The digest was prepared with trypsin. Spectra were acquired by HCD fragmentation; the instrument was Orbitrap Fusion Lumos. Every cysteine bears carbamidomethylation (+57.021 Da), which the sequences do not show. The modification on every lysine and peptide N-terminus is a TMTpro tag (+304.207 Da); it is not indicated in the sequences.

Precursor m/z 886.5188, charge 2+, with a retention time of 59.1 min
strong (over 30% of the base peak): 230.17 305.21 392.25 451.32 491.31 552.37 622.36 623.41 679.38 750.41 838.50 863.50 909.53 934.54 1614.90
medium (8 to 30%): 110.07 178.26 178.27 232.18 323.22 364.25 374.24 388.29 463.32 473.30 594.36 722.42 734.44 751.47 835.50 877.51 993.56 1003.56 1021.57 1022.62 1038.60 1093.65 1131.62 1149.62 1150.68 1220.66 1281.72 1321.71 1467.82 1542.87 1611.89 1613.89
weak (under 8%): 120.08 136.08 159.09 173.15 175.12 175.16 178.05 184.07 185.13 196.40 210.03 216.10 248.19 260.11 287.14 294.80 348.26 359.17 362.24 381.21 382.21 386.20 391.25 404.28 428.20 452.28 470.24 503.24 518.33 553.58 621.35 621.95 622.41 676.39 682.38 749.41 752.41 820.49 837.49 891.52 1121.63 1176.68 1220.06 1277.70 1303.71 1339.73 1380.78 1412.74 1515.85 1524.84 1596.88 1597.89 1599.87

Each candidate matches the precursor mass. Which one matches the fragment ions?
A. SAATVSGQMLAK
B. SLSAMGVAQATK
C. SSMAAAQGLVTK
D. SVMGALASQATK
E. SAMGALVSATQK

D
b and y ions matched: 6 for A, 10 for B, 7 for C, 22 for D and 8 for E.

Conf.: 99%
Labelled peaks:
451.32	y1
552.37	y2
623.41	y3
751.47	y4
838.50	y5
909.53	y6
1022.62	y7
1093.65	y8
1150.68	y9
1281.72	y10
1380.78	y11
392.25	b1
491.31	b2
622.36	b3
679.38	b4
750.41	b5
863.50	b6
934.54	b7
1021.57	b8
1149.62	b9
1220.66	b10
1321.71	b11
734.44	y4-NH3
820.49	y5-H2O
891.52	y6-H2O
473.30	b2-H2O
1003.56	b8-H2O
1131.62	b9-H2O
1303.71	b11-H2O
364.25	a1
463.32	a2
594.36	a3
722.42	a5
835.50	a6
1121.63	a9
877.51	precursor-H2O^2+
185.13	AL internal
216.10	SQ internal
260.11	MGA internal
287.14	ASQ internal
359.17	VMGA internal
305.21	intact tag